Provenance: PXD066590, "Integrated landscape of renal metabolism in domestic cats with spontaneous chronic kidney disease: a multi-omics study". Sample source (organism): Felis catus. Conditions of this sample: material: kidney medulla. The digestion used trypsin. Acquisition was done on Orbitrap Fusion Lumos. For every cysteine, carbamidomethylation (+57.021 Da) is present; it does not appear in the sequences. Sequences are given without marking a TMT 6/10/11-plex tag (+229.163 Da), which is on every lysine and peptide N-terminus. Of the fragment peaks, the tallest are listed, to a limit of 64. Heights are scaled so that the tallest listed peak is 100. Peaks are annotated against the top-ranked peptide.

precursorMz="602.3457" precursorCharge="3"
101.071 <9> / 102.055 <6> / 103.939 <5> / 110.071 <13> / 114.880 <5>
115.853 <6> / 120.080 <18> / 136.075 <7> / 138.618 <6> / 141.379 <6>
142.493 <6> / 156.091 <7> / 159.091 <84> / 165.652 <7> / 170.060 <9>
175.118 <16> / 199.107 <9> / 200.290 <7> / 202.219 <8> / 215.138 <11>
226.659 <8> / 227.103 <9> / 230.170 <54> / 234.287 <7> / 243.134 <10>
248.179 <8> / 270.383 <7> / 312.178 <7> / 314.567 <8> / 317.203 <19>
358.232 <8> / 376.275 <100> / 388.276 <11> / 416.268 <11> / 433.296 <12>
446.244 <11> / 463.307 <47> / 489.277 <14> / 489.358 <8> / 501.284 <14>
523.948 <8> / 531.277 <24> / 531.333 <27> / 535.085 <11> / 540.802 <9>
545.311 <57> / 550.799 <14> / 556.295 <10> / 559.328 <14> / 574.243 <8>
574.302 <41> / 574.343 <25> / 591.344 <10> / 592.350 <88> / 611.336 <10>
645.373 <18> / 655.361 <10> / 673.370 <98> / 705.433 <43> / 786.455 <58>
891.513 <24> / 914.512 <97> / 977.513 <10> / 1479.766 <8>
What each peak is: 376.275 = y1, 463.307 = y2, 592.350 = y3, 705.433 = y4, 891.513 = y5, 574.302 = b4, 673.370 = b5, 786.455 = b6, 914.512 = b7, 574.343 = y3-H2O, 501.284 = y6-H2O^2, 556.295 = b4-H2O, 655.361 = b5-H2O, 645.373 = a5, 215.138 = internal-LE-CO, 243.134 = internal-LE, 101.071 = imm. Q, 102.055 = imm. E, 159.091 = imm. W, 230.170 = tag ion
Best candidate: EAGSVLQWLESK (high, 99%)
PTMs: only the fixed ones
Chemical formula: C76[13C]8H135N17[15N]2O24
Calculated monoisotopic mass: 1804.0136 Da
Precursor error: +0.9 ppm
Intensity explained: 63%
Backbone bonds with an ion: 8 of 11
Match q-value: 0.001
Measured neutral mass: 1804.015 Da
Stretches of unproven order: E1-S4